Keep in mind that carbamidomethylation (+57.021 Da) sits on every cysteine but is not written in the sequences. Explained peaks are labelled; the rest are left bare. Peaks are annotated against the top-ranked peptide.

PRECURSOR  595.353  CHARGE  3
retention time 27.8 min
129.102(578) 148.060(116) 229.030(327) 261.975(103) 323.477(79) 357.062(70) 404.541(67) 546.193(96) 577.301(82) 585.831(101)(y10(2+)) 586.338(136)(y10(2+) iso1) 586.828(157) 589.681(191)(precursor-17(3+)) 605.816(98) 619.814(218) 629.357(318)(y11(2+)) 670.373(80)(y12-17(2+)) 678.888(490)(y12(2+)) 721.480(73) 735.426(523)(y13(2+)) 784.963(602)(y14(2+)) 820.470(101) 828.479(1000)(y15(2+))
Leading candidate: KSVLVSAGNVKRERIQ (probable)
Modifications: none
Matched intensity: 61%
Taxon: Homo sapiens
Stretches of unproven order: A7-Q16

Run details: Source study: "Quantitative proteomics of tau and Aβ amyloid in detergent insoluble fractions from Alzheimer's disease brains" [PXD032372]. Taxonomy: Homo sapiens. Sample conditions: material: frontal cortex; clinical group: Alzheimer's disease. The digestion used Lys-N. Run on Orbitrap Eclipse, fragmented with HCD.